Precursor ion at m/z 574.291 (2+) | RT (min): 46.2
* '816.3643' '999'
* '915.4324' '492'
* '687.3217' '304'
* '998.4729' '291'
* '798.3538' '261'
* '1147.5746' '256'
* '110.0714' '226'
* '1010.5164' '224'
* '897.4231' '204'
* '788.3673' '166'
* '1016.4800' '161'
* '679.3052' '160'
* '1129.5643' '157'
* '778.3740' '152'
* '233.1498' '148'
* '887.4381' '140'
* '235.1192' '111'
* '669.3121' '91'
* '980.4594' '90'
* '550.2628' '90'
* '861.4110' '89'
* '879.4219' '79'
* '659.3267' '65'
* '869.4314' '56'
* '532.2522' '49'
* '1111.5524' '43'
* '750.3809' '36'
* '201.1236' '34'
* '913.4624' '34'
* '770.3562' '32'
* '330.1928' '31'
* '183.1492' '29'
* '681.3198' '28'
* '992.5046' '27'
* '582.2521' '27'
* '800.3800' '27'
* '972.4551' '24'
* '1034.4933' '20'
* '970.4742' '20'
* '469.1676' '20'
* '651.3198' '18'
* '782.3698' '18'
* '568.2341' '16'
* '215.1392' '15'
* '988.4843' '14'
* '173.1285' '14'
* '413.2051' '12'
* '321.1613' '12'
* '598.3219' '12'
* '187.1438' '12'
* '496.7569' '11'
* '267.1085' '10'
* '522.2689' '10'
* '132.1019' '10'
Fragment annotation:
b_8-H2O: 998.4729
p: 1147.5746
immonium H: 110.0714
y_8: 1010.5164
b_8: 1016.4800
b_2: 235.1192
b_7: 913.4624
b_3-H2O: 330.1928
y_8-H2O: 992.5046
b_6: 800.3800
b_6-H2O: 782.3698
a_8: 988.4843
y_8-H2O++: 496.7569
y_1: 132.1019
Sequence: HPLHEWICL
Estimated probability: 98%
PTMs: none; Chemical formula: C54H78N14O12S; Monoisotopic mass: 1146.5644 Da; Bonds covered: 5 of 8; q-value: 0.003; Residues the ladder does not order: L3-W6

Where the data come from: The biological material was derived from Homo sapiens. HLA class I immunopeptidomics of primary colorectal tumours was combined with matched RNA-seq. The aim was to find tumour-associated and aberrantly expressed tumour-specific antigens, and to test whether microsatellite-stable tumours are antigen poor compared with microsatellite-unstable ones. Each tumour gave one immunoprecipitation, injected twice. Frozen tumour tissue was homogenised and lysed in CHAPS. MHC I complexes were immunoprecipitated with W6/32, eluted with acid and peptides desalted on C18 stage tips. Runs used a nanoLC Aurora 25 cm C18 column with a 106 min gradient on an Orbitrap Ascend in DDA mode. Sample conditions: material: primary tumor tissue (rectum); clinical group: rectum adenocarcinoma; extract: HLA class I peptides (W6/32 immunoprecipitation). The samples were not digested with a protease. MS instrument: Orbitrap Ascend.